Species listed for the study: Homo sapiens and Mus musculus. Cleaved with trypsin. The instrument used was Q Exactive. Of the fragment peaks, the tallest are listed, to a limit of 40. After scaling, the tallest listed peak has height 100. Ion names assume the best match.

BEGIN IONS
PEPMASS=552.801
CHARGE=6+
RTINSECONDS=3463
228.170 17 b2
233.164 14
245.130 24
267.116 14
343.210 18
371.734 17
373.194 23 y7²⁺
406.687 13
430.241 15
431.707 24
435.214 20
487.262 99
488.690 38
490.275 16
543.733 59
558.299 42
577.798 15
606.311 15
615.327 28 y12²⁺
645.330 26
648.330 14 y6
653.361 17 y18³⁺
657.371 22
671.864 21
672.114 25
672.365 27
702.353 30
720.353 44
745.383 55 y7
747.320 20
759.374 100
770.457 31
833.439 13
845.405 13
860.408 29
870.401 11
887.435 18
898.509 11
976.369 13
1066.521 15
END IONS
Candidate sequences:
  VKATPMPSRPSTTPFIDKKPTSAKPSSTTPR (60%)
Precursor neutral mass: 3310.762 Da
Apparently also in the isolation window: VKAFGPGLQGGSAGSPAR (3+), giving y3 343.210, y4 430.241, y5 487.262, y6 558.299, y7 645.330, b7 657.371, y8 702.353, y9 759.374, b8 770.457, y10 887.435, b9 898.509